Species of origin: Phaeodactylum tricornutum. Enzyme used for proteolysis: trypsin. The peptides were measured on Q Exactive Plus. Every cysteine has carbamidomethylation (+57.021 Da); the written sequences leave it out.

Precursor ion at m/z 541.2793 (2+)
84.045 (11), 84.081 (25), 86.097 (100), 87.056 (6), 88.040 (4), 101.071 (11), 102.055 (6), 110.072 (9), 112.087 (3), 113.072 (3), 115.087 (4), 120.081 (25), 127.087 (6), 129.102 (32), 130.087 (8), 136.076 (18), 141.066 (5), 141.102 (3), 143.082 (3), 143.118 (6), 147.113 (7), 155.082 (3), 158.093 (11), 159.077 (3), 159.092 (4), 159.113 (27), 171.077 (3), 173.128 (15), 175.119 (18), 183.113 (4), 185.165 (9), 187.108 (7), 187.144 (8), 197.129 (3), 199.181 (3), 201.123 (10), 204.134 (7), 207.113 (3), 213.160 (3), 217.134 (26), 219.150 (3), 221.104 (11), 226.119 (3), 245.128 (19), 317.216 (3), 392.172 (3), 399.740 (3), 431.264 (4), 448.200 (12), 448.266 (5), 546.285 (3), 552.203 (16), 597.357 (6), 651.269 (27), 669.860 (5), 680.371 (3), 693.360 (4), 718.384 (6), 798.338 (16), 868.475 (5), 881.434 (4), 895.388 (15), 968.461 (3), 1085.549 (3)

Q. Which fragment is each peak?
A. 147.113 [y1 +K], 204.134 [y2 +G], 317.216 [y3 +L], 431.264 [y4 +N], 546.285 [y5 +D], 693.360 [y6 +F], 881.434 [y8 +ST], 968.461 [y9 +S], 201.123 [b2 +LS], 129.102 [y1-H2O], 130.087 [y1-NH3], 187.108 [y2-NH3], 183.113 [b2-H2O], 173.128 [a2], 84.081 [K-NH3 immonium], 86.097 [L/I immonium], 87.056 [N immonium], 88.040 [D immonium], 120.081 [F immonium]

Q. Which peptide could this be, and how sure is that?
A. LSSTFDNLGK
ID confidence: 99%
Other contenders: nothing close